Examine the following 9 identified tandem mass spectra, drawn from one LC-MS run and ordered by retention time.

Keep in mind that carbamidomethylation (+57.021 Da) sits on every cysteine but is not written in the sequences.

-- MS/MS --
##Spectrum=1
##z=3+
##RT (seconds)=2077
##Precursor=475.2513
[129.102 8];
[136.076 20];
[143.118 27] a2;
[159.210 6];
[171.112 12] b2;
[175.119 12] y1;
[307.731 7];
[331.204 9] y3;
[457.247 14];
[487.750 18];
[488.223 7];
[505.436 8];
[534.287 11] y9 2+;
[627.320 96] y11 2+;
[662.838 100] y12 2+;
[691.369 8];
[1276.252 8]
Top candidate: VAGEDSRHQIGVR - 0.90
Formula: C58H98N22O20 | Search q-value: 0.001

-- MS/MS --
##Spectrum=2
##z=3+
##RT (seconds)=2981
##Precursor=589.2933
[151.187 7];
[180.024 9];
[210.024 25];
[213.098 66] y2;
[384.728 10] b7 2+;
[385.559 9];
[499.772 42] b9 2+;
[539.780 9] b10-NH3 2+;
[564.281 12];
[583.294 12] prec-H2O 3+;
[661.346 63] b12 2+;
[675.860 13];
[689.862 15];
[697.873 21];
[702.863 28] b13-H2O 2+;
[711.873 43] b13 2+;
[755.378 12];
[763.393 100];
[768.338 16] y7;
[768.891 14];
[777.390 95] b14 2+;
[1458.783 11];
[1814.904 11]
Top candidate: RIAEAARTEPPETMHG - 0.90
Formula: C73H120N24O25S | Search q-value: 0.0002

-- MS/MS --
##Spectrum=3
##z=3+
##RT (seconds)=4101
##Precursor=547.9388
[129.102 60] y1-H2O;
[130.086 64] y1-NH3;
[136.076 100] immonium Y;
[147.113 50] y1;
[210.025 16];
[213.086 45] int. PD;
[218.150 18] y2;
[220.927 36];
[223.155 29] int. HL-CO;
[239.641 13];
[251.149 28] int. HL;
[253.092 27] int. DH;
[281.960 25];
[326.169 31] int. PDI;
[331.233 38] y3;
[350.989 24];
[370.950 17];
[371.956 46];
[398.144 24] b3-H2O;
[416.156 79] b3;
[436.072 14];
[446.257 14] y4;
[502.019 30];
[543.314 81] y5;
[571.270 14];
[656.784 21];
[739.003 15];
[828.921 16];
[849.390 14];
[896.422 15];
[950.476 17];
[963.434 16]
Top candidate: YDHLYGVNHPDIAK - 0.90
Formula: C75H108N20O22 | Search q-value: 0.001

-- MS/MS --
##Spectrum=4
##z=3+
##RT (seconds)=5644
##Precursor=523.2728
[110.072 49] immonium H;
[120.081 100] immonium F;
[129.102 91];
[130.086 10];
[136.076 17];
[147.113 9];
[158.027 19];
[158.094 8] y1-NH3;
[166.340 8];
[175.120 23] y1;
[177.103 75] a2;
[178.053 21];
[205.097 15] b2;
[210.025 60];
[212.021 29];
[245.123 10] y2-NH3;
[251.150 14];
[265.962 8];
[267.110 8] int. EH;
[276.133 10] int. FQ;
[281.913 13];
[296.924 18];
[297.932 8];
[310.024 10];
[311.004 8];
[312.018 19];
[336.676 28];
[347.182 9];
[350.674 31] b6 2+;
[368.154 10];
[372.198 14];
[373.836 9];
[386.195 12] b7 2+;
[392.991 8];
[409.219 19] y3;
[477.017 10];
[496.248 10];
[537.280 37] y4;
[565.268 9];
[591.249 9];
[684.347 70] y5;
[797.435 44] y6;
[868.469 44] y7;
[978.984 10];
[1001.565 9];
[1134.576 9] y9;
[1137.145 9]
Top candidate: GFKTEHALFQFSR - 0.99
Formula: C73H106N20O19 | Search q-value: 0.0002

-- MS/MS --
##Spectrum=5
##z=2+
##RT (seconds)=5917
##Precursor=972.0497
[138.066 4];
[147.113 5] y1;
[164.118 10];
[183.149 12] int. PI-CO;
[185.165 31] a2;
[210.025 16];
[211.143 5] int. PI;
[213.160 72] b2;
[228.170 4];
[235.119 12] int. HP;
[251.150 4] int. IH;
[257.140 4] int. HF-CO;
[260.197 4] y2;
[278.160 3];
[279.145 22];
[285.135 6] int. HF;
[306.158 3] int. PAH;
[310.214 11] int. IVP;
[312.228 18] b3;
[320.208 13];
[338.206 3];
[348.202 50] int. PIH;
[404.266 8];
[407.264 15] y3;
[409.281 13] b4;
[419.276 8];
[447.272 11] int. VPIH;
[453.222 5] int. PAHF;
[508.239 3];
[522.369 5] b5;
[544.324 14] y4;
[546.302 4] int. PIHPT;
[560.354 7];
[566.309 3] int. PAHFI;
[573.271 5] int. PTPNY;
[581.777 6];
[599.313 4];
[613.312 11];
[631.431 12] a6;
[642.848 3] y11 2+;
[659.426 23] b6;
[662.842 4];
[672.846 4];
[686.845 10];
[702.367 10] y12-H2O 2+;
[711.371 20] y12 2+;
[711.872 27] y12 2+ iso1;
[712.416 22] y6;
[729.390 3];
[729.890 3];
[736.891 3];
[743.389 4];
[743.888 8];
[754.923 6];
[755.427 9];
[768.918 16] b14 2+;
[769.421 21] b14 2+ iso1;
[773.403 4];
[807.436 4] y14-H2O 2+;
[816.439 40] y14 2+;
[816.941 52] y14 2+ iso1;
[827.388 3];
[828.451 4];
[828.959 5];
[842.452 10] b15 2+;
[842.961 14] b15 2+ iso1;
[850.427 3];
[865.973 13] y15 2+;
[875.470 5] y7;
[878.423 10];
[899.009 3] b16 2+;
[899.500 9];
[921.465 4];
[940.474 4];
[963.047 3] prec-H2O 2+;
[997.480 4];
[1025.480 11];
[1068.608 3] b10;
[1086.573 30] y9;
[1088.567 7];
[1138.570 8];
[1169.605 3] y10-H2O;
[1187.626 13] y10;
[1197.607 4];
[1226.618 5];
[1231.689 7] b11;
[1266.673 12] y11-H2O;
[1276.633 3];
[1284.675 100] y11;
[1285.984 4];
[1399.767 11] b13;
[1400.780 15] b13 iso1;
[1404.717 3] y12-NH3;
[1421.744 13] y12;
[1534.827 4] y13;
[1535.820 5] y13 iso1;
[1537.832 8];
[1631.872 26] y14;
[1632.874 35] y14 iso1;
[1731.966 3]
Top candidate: VIVPIHPTPNYPAHFIK - 0.99
Formula: C95H143N23O21 | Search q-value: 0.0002

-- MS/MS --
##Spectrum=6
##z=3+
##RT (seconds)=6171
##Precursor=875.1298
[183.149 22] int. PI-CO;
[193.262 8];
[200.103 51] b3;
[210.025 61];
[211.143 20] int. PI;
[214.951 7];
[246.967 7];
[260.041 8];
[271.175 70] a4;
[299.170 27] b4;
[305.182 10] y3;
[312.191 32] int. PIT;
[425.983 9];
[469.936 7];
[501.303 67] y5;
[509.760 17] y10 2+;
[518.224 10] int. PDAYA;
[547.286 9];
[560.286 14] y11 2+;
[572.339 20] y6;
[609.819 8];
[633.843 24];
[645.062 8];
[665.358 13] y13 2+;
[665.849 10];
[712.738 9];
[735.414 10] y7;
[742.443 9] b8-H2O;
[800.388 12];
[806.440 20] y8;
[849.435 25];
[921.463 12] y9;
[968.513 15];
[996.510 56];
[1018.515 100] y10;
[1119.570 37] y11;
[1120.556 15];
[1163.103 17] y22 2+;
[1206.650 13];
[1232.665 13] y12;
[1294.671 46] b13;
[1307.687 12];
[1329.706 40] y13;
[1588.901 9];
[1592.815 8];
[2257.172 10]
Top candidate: AAGVPVKHVCAGFPITPDAYAPVGTK - 0.90
Formula: C120H187N31O33S | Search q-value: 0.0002

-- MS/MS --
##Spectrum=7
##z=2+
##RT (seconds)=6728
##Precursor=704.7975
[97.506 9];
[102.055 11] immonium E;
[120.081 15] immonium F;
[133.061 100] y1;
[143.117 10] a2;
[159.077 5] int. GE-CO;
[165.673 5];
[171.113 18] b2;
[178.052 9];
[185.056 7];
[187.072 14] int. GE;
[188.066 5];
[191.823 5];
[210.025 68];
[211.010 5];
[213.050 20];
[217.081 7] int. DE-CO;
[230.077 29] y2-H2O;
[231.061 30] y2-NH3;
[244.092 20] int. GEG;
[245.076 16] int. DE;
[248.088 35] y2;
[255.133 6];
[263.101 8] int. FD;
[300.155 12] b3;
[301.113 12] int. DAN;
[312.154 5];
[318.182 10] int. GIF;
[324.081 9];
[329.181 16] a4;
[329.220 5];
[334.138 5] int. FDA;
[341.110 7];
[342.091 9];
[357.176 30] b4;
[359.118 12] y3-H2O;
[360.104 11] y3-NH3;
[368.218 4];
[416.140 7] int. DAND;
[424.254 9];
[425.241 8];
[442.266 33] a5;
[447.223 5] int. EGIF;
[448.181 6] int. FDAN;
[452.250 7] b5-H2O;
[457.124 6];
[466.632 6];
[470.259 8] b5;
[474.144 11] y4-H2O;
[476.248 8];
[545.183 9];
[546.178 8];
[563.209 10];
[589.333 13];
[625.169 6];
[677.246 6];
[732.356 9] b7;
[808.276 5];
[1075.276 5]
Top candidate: LGEGIFDANDEDN - 0.99
Formula: C58H85N15O26 | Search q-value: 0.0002

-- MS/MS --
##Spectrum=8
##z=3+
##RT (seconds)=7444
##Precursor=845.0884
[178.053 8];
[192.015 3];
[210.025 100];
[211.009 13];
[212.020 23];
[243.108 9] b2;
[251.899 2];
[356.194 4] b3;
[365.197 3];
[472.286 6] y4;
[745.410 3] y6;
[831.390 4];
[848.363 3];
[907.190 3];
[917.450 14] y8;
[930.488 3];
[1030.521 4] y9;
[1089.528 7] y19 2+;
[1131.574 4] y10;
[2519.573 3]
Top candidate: NQLPERGYLDSETLGDCLPSLR - 0.90
Formula: C107H173N31O38S | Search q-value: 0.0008

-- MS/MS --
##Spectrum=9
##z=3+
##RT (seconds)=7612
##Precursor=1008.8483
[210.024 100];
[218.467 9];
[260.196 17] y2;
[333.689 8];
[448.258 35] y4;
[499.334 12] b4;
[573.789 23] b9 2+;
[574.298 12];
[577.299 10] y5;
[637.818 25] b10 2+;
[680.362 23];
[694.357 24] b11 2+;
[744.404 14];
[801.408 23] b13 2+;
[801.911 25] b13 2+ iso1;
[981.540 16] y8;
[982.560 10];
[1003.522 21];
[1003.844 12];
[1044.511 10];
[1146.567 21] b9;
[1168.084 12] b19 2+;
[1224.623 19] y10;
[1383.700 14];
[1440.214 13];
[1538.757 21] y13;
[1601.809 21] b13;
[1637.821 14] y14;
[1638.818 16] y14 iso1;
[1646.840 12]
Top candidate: TIRKPCQFDQIVDAQNEKYIEGMLK - 0.99
Formula: C132H214N36O41S2 | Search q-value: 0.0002

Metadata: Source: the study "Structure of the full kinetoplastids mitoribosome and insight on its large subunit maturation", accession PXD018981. Organisms in this study: Leishmania tarentolae and Trypanosoma cruzi cruzi. Proteins precipitated in cold ammonium acetate/methanol, digested with trypsin, analysed by nanoLC-MS/MS on a Q Exactive Plus with EASY-nanoLC 1000, label-free. Cleaved with trypsin.